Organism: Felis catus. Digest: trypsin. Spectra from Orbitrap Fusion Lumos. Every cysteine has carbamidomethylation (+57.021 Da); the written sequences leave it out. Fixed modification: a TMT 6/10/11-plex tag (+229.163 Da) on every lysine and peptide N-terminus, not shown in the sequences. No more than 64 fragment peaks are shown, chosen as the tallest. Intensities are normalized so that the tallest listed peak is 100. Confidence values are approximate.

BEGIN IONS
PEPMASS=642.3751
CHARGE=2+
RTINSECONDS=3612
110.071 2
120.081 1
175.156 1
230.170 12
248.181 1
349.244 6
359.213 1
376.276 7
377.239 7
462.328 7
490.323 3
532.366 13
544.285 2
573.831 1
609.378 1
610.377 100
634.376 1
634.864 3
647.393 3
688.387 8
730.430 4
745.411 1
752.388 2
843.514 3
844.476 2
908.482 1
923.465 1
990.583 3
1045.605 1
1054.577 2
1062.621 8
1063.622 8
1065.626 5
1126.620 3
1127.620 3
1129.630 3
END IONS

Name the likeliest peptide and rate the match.
* FIM(+15.99)DGVK | confident

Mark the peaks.
610.377 prec-CH4SO^2, 532.366 y3, 230.170 intact tag, 688.387 b4-CH4SO, 376.276 y1, 377.239 b1, 462.328 a2, 349.244 a1, 730.430 y5-CH4SO, 490.323 b2, 843.514 y6-CH4SO, 647.393 y4, 752.388 b4, 844.476 b6-CH4SO, 745.411 b5-CH4SO, 908.482 b6, 120.081 immonium F

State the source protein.
Complement C3 (C3, A0ABI8ASK7), residues 921 to 927.

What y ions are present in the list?
y1, y3 and y4.

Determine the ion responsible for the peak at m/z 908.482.
The ion b6 accounts for m/z 908.482: the first 6 residues (FIMDGV), charge 1+.